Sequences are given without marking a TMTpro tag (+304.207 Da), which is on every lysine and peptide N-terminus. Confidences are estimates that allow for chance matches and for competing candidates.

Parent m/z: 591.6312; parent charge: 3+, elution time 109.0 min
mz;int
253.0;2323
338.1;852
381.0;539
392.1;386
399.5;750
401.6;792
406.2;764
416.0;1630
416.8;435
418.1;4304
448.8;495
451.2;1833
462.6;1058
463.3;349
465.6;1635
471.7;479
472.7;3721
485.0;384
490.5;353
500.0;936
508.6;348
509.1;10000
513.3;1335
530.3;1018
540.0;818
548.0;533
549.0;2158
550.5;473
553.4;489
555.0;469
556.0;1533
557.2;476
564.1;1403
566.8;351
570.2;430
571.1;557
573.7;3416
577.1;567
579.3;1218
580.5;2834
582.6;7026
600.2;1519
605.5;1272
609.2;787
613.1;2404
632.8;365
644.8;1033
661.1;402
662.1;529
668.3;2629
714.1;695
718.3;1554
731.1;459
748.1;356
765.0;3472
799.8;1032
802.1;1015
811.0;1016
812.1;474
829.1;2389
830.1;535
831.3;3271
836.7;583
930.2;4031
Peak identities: 338.1: y2, 392.1: b1, 462.6: y8-H2O 2+, 471.7: y8 2+, 472.7: b5 2+, 485.0: y3, 530.3: b6 2+, 556.0: y4, 600.2: b8-H2O 2+, 609.2: b8 2+, 613.1: y5, 644.8: b9 2+, 668.3: b3, 718.3: b10 2+, 799.8: b11 2+, 829.1: y7, 830.1: y7 13C, 831.3: b4
Proposed sequence: SYIYIDTGAM(ox)YR
Confidence: 0.99
Not ruled out: none in contention
Formula: C74[13C]7H122N16[15N]2O24S
Mass error: -3.3 ppm
Bonds covered: 10 of 11
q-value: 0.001
Neutral mass: 1771.872 Da
Residues whose order the peaks leave open: Y2-I3

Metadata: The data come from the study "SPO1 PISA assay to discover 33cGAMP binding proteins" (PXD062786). Source organism: Bacillus phage SPO1. Sample details: material: phage-infected cell lysate; extract: soluble protein after heat treatment (PISA); multiplexed conditions: buffer control, 3′3′-cGAMP 200 µM, 3′3′-cGG 200 µM; heat gradient 48–58 °C. The proteins were cleaved with trypsin. Precursors were fragmented using CID; instrument: Orbitrap Eclipse. Low-resolution MS/MS; allow 0.5 m/z on fragment masses.